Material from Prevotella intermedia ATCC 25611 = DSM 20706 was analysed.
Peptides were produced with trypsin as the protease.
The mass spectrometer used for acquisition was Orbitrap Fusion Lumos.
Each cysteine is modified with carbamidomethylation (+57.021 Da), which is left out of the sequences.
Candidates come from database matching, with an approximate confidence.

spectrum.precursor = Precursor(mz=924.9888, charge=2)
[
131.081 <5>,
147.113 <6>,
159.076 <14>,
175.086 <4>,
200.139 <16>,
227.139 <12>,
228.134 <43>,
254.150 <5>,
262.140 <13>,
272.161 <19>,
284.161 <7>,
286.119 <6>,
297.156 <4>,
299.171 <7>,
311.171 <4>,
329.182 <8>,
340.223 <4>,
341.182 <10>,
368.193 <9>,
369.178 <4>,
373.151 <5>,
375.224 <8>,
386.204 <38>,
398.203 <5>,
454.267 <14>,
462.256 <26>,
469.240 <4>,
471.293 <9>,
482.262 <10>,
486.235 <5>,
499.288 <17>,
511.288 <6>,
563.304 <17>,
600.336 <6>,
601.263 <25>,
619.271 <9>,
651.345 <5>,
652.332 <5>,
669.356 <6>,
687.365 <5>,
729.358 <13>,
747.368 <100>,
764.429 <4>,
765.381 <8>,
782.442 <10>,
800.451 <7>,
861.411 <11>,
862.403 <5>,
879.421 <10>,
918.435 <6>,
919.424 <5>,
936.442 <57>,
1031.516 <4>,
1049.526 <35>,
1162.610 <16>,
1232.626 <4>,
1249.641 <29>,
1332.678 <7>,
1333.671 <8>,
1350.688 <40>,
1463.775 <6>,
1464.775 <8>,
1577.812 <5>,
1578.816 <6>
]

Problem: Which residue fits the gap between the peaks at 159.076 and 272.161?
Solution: Gap of 113.085 observed, consistent with residue mass 113.084 for leucine or isoleucine (L/I).

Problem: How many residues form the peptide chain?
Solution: The peptide is 17 residues long.

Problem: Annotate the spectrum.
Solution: 147.113 (y1 +K), 262.140 (y2 +D), 375.224 (y3 +L), 462.256 (y4 +S), 563.304 (y5 +T), 765.381 (y6 +W[Oxidation]), 879.421 (y7 +N), 936.442 (y8 +G), 1049.526 (y9 +L), 1162.610 (y10 +L), 1249.641 (y11 +S), 1350.688 (y12 +T), 1463.775 (y13 +I), 1577.812 (y14 +N), 159.076 (b2 +SA), 272.161 (b3 +I), 386.204 (b4 +N), 499.288 (b5 +I), 600.336 (b6 +T), 687.365 (b7 +S), 800.451 (b8 +L), 747.368 (y6-H2O), 861.411 (y7-H2O), 918.435 (y8-H2O), 919.424 (y8-NH3), 1031.516 (y9-H2O), 1232.626 (y11-NH3), 1332.678 (y12-H2O), 1333.671 (y12-NH3), 254.150 (b3-H2O), 368.193 (b4-H2O), 369.178 (b4-NH3), 482.262 (b5-NH3), 669.356 (b7-H2O), 782.442 (b8-H2O), 131.081 (a2), 471.293 (a5), 200.139 (internal IN-CO), 228.134 (internal IN), 299.171 (internal AIN), 311.171 (internal NIT-H2O), 329.182 (internal NIT), 1464.775 (y13 13C), 1578.816 (y14 13C)

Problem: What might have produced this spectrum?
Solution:
  SAINITSLLGNW[Oxidation]TSLDK [high, 90%]

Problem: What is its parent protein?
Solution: Lipocalin-like domain-containing protein (CTM50_04820, A0A2D3NAM2), residues 106 to 122; number of other genes with the same peptide: 11.

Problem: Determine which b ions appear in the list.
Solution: b2, b3, b4, b5, b6, b7 and b8.